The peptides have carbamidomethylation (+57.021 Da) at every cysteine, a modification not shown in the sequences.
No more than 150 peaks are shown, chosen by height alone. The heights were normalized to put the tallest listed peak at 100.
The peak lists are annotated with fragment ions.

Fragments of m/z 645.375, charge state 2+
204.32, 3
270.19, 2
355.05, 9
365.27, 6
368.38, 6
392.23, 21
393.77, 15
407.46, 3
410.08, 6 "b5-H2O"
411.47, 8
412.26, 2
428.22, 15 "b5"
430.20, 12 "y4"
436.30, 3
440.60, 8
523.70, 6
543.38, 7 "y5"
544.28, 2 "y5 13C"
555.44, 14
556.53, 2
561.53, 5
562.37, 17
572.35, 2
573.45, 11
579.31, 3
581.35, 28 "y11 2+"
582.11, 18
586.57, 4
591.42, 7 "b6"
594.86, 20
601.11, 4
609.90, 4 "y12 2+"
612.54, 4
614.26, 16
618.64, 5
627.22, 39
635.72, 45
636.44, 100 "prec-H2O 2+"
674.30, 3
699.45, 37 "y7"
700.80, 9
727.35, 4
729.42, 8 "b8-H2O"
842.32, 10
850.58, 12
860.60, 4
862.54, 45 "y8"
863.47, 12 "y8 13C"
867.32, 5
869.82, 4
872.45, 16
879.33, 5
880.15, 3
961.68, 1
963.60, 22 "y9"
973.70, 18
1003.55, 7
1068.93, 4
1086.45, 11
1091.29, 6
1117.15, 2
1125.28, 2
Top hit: AGPTTYGVILLGK - 99%
Chemical formula: C60H100N14O17
Intensity explained: 42%
Bond coverage: 7 of 12
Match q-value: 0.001
Protein match: Uncharacterized protein (M408DRAFT_327137, A0A0C3BHU2)
Organism: Serendipita vermifera
Observed mass: 1288.735 Da
Order taken from the database: P3-T4, G7-V8, L10-K13

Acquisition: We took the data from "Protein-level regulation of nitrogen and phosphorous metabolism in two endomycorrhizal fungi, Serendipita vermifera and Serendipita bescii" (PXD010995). The biological material was derived from Serendipita vermifera MAFF 305830. The protein sample was treated with trypsin for digestion. Fragment tolerance: 0.5 m/z.